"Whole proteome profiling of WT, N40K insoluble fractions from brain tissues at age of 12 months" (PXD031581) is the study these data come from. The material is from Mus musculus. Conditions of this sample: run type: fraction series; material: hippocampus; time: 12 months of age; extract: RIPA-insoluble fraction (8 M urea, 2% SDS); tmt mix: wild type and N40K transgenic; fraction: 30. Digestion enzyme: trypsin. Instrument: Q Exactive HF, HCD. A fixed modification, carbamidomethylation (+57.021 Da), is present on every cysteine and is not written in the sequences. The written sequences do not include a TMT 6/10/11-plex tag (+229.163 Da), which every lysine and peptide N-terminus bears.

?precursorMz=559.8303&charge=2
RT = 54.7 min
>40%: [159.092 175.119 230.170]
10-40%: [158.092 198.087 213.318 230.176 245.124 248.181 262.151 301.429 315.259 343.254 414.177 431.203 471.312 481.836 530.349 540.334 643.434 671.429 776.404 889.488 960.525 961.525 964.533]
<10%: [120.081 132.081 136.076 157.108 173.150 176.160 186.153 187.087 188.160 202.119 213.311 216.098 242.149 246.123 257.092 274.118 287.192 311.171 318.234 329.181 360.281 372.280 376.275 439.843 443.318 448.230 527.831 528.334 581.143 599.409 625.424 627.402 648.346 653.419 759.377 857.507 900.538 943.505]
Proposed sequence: IQSIWSR (secure)
Molecular formula: C48[13C]4H84N13[15N]O13 | Calculated mass: 1117.6447 Da | Error: +1.2 ppm | Intensity explained: 66% | Backbone bonds with an ion: 5 of 6 | Measured neutral mass: 1117.646 Da | Residues the ladder does not order: S3-I4
Assignments: 175.119 y1, 262.151 y2, 448.230 y3, 648.346 y5, 776.404 y6, 343.254 b1, 471.312 b2, 671.429 b4, 857.507 b5, 157.108 y1-18, 158.092 y1-17, 245.124 y2-17, 431.203 y3-17, 759.377 y6-17, 540.334 b3-18, 653.419 b4-18, 315.259 a1, 443.318 a2, 530.349 a3, 643.434 a4, 198.087 QS-18 internal, 216.098 QS internal, 246.123 WS-28 internal, 274.118 WS internal, 311.171 QSI-18 internal, 329.181 QSI internal, 159.092 immonium W, 230.170 tag ion